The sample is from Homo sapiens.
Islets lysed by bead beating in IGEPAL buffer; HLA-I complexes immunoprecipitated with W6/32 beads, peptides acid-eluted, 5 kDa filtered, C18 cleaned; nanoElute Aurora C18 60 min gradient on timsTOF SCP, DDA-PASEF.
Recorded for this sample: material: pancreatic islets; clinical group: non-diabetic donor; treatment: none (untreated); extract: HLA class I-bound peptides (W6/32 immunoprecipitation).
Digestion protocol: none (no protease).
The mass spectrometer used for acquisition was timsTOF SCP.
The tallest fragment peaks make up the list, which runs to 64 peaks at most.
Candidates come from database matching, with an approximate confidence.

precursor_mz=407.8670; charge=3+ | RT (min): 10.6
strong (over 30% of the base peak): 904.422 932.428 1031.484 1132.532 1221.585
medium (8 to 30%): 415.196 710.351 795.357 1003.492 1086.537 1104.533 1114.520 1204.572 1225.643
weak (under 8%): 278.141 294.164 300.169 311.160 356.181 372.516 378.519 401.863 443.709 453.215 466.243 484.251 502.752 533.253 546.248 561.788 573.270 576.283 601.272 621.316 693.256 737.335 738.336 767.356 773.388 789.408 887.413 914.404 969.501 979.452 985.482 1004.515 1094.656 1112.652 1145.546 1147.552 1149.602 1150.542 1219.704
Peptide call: REEWHGHVTA
Match confidence: 0.99
Lower-ranked matches: none
Theoretical neutral mass: 1220.5687 Da | Precursor error: +8.6 ppm | Intensity explained: 44% | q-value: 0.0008 | From protein: N-alpha-acetyltransferase 20 (NAA20, P61599) | Position in protein: 67-76 | Organism: Homo sapiens | Observed mass: 1220.579 Da | Order not fixed by the main ion series: R1-E3, H7-V8
Labelled peaks:
484.251  y5
621.316  y6
311.160  y6^2
415.196  b3
601.272  b4
738.336  b5
795.357  b6
1031.484  b8
1132.532  b9
466.243  y5-H2O
914.404  b7-H2O
1114.520  b9-H2O
767.356  a6
1003.492  a8
1104.533  a9
401.863  precursor-H2O^3
1221.585  precursor